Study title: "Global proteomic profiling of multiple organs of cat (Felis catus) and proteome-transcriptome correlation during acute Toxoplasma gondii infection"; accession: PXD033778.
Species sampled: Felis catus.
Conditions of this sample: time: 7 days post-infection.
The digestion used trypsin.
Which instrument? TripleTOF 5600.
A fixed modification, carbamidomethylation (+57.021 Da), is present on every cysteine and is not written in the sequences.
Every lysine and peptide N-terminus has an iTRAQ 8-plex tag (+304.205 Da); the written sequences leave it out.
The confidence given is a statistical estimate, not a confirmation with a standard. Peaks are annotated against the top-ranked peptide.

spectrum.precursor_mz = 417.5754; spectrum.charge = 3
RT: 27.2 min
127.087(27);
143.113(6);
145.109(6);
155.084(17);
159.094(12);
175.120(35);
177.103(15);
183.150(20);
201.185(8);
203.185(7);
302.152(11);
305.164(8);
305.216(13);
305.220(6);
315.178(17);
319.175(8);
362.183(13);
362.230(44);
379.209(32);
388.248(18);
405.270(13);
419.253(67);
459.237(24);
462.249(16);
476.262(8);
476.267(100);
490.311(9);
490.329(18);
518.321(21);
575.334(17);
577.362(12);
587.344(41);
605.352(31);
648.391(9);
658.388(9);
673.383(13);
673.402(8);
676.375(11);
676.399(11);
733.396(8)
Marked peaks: y1 175.12, y2-NH3 305.16, y6-NH3^2+ 315.18, y3-NH3 362.18, b1 362.23, y3 379.21, b2 419.25, y4-NH3 459.24, y4 476.26, a3 490.33, b3 518.32, y5 575.33, a4 577.36, b4-H2O 587.34, b4 605.35, b5-H2O 658.39, b5 676.40, y7 733.40
Top hit: GGVSAVPGFR 99%
PTMs: only the fixed ones; Chemical formula: C49[13C]7H91N16[15N]O15; Monoisotopic mass: 1249.7086 Da; Mass error: -3.4 ppm; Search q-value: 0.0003; Taxon: Felis catus; Stretches of unproven order: G8-F9